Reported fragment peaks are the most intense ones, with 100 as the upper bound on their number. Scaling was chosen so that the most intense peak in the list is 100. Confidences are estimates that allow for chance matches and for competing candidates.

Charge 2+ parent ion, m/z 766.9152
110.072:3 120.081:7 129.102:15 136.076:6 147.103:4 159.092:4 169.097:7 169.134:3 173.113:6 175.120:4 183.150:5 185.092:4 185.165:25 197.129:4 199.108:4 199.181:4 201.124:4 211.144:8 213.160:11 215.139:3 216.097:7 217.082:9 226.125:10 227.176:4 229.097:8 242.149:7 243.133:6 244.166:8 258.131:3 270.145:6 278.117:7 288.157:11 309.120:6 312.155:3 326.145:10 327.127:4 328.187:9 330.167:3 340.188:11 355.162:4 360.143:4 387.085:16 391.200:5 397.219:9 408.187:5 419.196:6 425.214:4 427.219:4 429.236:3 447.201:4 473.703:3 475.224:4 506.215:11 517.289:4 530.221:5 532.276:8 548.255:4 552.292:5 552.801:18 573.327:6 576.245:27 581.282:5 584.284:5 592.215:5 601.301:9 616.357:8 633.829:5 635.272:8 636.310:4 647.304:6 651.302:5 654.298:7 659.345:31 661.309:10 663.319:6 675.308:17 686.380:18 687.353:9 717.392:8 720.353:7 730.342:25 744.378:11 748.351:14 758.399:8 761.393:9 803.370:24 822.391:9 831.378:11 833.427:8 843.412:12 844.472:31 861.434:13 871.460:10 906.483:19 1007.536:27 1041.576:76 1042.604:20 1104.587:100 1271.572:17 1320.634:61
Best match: LVDTPTGYIESLPK
Confidence: confident, 99%
Share of listed intensity explained: 25% | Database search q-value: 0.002 | Species: Mus musculus | Specificity: one end was not made by the enzyme
Fragment annotation: y10 (1104.59); y9 (1007.54); a2 (185.17); y8 (906.48); y10^2 (552.80); y1-18 (129.10); b2 (213.16); b3 (328.19); y2 (244.17); int PTGYI (532.28); prec-17^2 (758.40); imm Y (136.08); int PTGY (419.20); y5 (573.33); int ESLP (427.22); int IES (330.17); b4 (429.24); int IES-18 (312.16)

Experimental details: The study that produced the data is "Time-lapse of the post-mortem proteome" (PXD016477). The sample comes from Mus musculus. Sample details: strain: CBB6F1; material: mandible (dentary); genotype: wild type; treatment: post-mortem at 21 °C; time: 24 h post-mortem. Digestion of the proteins employed trypsin. The instrument was Q Exactive.